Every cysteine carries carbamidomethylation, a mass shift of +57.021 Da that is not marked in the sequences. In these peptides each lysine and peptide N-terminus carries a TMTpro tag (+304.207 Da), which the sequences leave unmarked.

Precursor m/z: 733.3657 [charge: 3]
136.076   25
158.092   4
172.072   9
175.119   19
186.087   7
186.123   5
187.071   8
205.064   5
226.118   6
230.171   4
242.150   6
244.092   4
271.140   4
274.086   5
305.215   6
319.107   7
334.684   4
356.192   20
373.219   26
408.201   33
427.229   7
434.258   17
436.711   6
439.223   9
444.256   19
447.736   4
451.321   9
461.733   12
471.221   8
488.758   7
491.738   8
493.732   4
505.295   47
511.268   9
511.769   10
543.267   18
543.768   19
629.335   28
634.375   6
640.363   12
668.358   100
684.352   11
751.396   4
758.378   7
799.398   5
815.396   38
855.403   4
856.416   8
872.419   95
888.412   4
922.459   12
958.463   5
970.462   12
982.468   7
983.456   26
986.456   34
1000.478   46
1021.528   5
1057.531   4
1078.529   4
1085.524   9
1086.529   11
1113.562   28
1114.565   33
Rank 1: EAYM[Oxidation]GNVLQGGEGQAPTR (99%)
Modifications: oxidation on M4 | Chemical formula: C86[13C]7H149N25[15N]2O32S | Theoretical neutral mass: 2197.0758 Da | Explained intensity: 81% | Bond coverage: 15 of 17 | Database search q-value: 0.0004 | Protein match: Acetyl-CoA acetyltransferase, mitochondrial (ACAT1, P24752) | Residues: 88-105 | Observed mass: 2197.075 Da | Order not shown by the fragments: G13-Q14, P16-T17
Identified fragments:
- 175.12: y1
- 373.22: y3
- 444.26: y4
- 629.34: y6
- 758.38: y7
- 408.20: y8 2+
- 436.71: y9 2+
- 1000.48: y10
- 1113.56: y11
- 434.26: b1
- 505.30: b2
- 668.36: b3
- 815.40: b4
- 872.42: b5
- 986.46: b6
- 1085.52: b7
- 158.09: y1-NH3
- 356.19: y3-NH3
- 427.23: y4-NH3
- 855.40: y9-NH3
- 982.47: y10-H2O
- 983.46: y10-NH3
- 491.74: y10-H2O 2+
- 751.40: b4-CH4SO
- 922.46: b6-CH4SO
- 1021.53: b7-CH4SO
- 640.36: a3
- 958.46: a6
- 1057.53: a7
- 172.07: int GN
- 186.09: int QG
- 187.07: int GE
- 205.06: int M[Oxidation]G
- 242.15: int LQ
- 244.09: int GGE
- 271.14: int GNV
- 319.11: int M[Oxidation]GN
- 136.08: Imm-Y
- 305.22: whole tag
- 1086.53: b7 M+1
- 1114.57: y11 M+1

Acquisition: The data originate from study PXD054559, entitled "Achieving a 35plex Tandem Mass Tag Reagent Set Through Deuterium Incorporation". Biological source: Homo sapiens. Experimental condition: material: cells. The proteins underwent trypsin digestion. The technique used to fragment the peptides was HCD.